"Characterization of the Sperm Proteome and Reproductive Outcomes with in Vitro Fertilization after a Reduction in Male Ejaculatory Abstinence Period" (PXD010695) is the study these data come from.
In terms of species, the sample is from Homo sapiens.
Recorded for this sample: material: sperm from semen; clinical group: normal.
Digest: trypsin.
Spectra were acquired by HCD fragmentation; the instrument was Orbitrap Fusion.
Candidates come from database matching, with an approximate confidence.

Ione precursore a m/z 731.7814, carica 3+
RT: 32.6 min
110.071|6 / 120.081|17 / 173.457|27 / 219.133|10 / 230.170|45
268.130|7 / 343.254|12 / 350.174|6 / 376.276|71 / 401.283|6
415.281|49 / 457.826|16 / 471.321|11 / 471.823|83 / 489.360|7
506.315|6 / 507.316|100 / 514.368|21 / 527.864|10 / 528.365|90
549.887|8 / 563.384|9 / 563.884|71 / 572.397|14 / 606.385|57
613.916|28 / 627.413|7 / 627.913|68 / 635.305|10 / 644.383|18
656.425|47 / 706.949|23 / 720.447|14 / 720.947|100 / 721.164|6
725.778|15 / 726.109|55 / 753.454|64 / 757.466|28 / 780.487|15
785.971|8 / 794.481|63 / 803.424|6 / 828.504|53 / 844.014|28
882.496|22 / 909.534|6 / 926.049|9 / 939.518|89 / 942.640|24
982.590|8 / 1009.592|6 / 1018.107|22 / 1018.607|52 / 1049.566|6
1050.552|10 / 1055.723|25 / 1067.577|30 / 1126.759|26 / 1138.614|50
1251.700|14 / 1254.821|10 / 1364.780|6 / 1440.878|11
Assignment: (+229.16)-IK(+229.16)ELIAQGEFVMK(+229.16)
Confidence: secure
Other possibilities: none
Mods: a TMT 6/10/11-plex tag on the N-terminus, a TMT 6/10/11-plex tag on K2 and a TMT 6/10/11-plex tag on K13
Formula: C93[13C]12H176N19[15N]3O25S
Calculated mass: 2192.3211 Da
Precursor mass error: +0.6 ppm
Cleavages seen: 11 of 12
Measured neutral mass: 2192.322 Da
Residues whose order the peaks leave open: K2-E3
Fragment ions: 120.08 = immonium F; 230.17 = whole tag; 343.25 = b1; 376.28 = y1; 415.28 = b3 2+; 471.82 = b4 2+; 507.32 = y2; 528.37 = b5 2+; 563.88 = b6 2+; 606.39 = y3; 627.91 = b7 2+; 656.43 = b8 2+; 720.95 = b9 2+; 725.78 = precursor-H2O 3+; 726.11 = precursor-NH3 3+; 753.45 = y4; 785.97 = b10-NH3 2+; 794.48 = b10 2+; 844.01 = b11 2+; 882.50 = y5; 909.53 = b12 2+; 926.05 = y12 2+; 939.52 = y6; 942.64 = b4; 1049.57 = y7-H2O; 1050.55 = y7-NH3; 1055.72 = b5; 1067.58 = y7; 1126.76 = b6; 1138.61 = y8; 1251.70 = y9; 1254.82 = b7; 1364.78 = y10; 1440.88 = b9